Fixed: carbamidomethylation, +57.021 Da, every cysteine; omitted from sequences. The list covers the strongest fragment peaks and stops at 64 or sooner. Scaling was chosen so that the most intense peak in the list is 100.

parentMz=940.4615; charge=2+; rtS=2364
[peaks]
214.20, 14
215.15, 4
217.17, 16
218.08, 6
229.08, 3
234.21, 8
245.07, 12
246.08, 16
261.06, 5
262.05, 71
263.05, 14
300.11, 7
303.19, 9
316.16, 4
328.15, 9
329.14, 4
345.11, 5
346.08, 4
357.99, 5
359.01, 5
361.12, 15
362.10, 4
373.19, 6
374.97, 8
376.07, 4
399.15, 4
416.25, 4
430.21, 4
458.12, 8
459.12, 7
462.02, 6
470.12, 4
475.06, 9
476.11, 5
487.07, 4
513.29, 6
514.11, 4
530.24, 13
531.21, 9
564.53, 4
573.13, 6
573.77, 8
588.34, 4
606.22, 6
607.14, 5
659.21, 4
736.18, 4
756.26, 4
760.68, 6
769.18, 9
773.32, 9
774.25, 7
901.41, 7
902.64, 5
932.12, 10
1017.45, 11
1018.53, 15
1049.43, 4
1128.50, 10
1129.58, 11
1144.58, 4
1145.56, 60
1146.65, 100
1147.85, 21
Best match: FNVNMEPFQNENIRK
Confidence: very high
Could also be: none in contention
Theoretical neutral mass: 1878.9047 Da | Error: +2.0 ppm | Explained intensity: 41% | Backbone bonds with an ion: 11 of 14 | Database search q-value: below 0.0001 | Taxon: Bacillus subtilis | Observed mass: 1878.908 Da
Fragment annotation: 303.19 = y2 +RK; 416.25 = y3 +I; 530.24 = y4 +N; 659.21 = y5 +E; 773.32 = y6 +N; 901.41 = y7 +Q; 1145.56 = y9 +PF; 573.77 = y9++; 262.05 = b2 +FN; 361.12 = b3 +V; 475.06 = b4 +N; 606.22 = b5 +M; 399.15 = y3-NH3; 513.29 = y4-NH3; 756.26 = y6-NH3; 1128.50 = y9-NH3; 245.07 = b2-NH3; 458.12 = b4-NH3; 588.34 = b5-H2O; 234.21 = a2; 362.10 = b3 isotope

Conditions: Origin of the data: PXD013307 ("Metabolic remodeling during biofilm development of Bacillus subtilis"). Source organism: Bacillus subtilis subsp. subtilis NCIB 3610 = ATCC 6051 = DSM 10. Conditions of this sample: strain: NCIB 3610; material: pellicle biofilm cells; time: 32 h. Proteolysis: trypsin. Fragmentation mode: HCD. Fragments were measured at unit resolution, so match them within 0.5 m/z.